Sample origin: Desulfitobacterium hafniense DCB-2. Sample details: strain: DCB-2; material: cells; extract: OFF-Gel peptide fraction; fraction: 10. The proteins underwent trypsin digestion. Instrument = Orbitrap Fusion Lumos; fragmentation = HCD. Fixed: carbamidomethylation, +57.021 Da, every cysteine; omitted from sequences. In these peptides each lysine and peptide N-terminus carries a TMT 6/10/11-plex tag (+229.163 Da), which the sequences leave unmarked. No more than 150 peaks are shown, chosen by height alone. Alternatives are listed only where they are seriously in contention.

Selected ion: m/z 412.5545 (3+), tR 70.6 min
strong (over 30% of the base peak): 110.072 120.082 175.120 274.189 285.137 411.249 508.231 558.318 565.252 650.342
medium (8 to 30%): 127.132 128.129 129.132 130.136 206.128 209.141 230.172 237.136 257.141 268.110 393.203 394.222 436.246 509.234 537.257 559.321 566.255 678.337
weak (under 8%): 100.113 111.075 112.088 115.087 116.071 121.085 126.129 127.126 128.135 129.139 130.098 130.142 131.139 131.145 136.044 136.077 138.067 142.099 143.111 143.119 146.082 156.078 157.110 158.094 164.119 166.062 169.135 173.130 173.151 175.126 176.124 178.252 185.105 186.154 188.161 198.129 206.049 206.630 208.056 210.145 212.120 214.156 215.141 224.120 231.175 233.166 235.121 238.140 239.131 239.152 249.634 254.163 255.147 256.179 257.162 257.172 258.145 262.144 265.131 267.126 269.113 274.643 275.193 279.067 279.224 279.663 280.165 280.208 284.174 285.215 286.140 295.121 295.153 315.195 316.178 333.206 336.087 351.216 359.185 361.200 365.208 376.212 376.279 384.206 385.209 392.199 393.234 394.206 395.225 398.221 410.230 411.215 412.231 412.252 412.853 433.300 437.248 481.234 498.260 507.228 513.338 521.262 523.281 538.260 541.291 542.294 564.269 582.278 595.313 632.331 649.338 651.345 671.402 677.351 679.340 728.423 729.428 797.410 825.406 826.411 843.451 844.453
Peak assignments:
m/z 175.120: y1 +R
m/z 274.189: y2 +V
m/z 206.128: y3²⁺ +H
m/z 558.318: y4 +F
m/z 279.663: y4²⁺
m/z 671.402: y5 +I
m/z 728.423: y6 +G
m/z 843.451: y7 +D
m/z 393.203: b1 +M(+31.99)
m/z 508.231: b2 +D
m/z 565.252: b3 +G
m/z 678.337: b4 +I
m/z 825.406: b5 +F
m/z 157.110: y1-H2O
m/z 158.094: y1-NH3
m/z 256.179: y2-H2O
m/z 257.162: y2-NH3
m/z 394.222: y3-NH3
m/z 541.291: y4-NH3
m/z 365.208: a1
m/z 537.257: a3
m/z 650.342: a4
m/z 797.410: a5
m/z 209.141: int HV-CO
m/z 237.136: int HV
m/z 257.141: int FH-CO
m/z 285.137: int FH
m/z 286.140: int DGI
m/z 384.206: int FHV
m/z 398.221: int IFH
m/z 110.072: immonium H
m/z 112.088: immonium R-NH3
m/z 120.082: immonium F
m/z 230.172: tag ion
m/z 126.129: tag reporter
m/z 127.126: tag reporter
m/z 127.132: tag reporter
m/z 128.129: tag reporter
m/z 128.135: tag reporter
m/z 129.132: tag reporter
m/z 129.139: tag reporter
m/z 130.136: tag reporter
m/z 130.142: tag reporter
m/z 131.139: tag reporter
m/z 131.145: tag reporter
m/z 111.075: immonium H+i
m/z 121.085: immonium F+i
m/z 176.124: y1+i
m/z 206.630: y3²⁺+i
m/z 210.145: int HV-CO+i
m/z 231.175: tag ion+i
m/z 238.140: int HV+i
m/z 258.145: int FH-CO+i
m/z 275.193: y2+i
m/z 280.165: y4²⁺+i
m/z 385.209: int FHV+i
m/z 394.206: b1+i
m/z 395.225: y3-NH3+i
m/z 509.234: b2+i
m/z 538.260: a3+i
m/z 542.294: y4-NH3+i
m/z 559.321: y4+i
m/z 566.255: b3+i
m/z 651.345: a4+i
m/z 679.340: b4+i
m/z 729.428: y6+i
m/z 826.411: b5+i
m/z 844.453: y7+i
Candidates:
#1 M(+31.99)DGIFHVR, good, 90%
Mods: dioxidation on M1 | Calculated mass: 1234.6331 Da | Error: +6.9 ppm | Intensity explained: 82% | Bonds covered: 7 of 7 | Source protein: Molybdopterin converting factor, subunit 2 (Dhaf_0984, B8FYF7) | Location: 79-86 | Organism: Desulfitobacterium hafniense | Observed mass: 1234.642 Da | Order not fixed by the main ion series: none